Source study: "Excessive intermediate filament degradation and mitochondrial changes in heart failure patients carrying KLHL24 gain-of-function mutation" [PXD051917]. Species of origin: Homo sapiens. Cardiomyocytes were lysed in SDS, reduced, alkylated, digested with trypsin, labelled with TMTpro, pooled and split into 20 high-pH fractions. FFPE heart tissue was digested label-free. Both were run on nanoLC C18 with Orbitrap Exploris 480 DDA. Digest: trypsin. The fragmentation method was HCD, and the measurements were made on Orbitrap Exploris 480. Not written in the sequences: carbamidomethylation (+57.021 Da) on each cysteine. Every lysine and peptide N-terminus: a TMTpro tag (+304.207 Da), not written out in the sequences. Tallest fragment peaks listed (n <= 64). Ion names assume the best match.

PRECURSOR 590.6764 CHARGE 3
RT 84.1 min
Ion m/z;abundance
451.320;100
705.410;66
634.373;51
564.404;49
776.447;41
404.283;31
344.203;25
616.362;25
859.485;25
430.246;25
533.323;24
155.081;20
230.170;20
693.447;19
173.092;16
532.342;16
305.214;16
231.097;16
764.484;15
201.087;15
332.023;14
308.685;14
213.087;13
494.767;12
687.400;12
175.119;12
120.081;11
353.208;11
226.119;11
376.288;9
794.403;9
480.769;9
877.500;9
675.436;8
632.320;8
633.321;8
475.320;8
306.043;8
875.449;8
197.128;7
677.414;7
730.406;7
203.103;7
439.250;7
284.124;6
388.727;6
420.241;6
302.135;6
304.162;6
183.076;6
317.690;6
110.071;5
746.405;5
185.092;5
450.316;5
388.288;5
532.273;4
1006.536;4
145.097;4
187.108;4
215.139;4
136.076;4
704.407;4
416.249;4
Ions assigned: {"145.10": "int TA-CO", "155.08": "int TA-H2O", "173.09": "int TA", "183.08": "int EA-H2O", "201.09": "int EA", "203.10": "int ET-CO", "213.09": "int ET-H2O", "231.10": "int ET", "284.12": "int ETA-H2O", "302.14": "int ETA", "305.21": "cleaved tag", "376.29": "a1", "404.28": "b1", "451.32": "y1", "533.32": "b2", "564.40": "y2", "616.36": "b3-H2O", "634.37": "b3", "675.44": "y3-H2O", "677.41": "a4", "687.40": "b4-H2O", "693.45": "y3", "705.41": "b4", "764.48": "y4", "776.45": "b5", "859.49": "b6-H2O", "877.50": "b6", "1006.54": "b7"}
Proposed sequence: VETAATEAELK, 99%
Calculated mass: 1769.0068 Da; Taxon: Homo sapiens; Precursor neutral mass: 1769.007 Da
Probably mixed in: VAGM[Oxidation]DVELTVEER, charge 3, m/z 589.98; its peaks: y1 175.12, y2 304.16, b2 475.32, y4 532.27, b3 532.34, y5 633.32, y6 746.41, b5 794.40, y7 875.45